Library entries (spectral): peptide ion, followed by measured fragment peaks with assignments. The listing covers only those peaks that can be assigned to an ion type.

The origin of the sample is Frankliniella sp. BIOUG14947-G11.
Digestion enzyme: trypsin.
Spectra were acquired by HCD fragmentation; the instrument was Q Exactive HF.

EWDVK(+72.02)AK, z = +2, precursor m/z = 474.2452
129.1022	236	y1-H2O
130.0862	126	y1-NH3
147.1128	231	y1
218.1493	329	y2
288.1345	197	a2
298.1187	353	b2-H2O
413.1436	148	b3-H2O
415.2166	131	internal DVK(+72.02)
418.2650	999	y3
517.3342	183	y4
632.3594	993	y5
P(correct): 0.90

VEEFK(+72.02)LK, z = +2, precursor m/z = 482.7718
120.0809	269	imm(F)
129.1021	126	y1-H2O
130.0861	117	y1-NH3
147.1125	214	y1
201.1229	838	a2
229.1178	479	b2
242.1872	42	y2-H2O
259.0919	51	internal EE
260.1965	229	y2
348.1901	79	internal FK(+72.02)
358.1584	50	b3
406.1594	36	internal EEF
459.2224	226	internal EFK(+72.02)-H2O
460.3124	165	y3
461.2769	45	internal FK(+72.02)L
477.2332	202	internal EFK(+72.02)
606.2716	35	internal EEFK(+72.02)
607.3795	342	y4
718.4114	148	y5-H2O
736.4221	999	y5
847.4579	165	y6-H2O
865.4636	744	y6
P(correct): 0.90

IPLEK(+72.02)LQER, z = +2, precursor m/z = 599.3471
175.1183	90	y1
183.1489	171	a2
211.1437	214	b2
340.1845	112	internal PLE
494.2769	92	y7 2+
542.8021	999	y8 2+
545.2980	67	y4
745.4169	164	y5
874.4581	298	y6
987.5418	240	y7
1084.5933	164	y8
P(correct): 0.90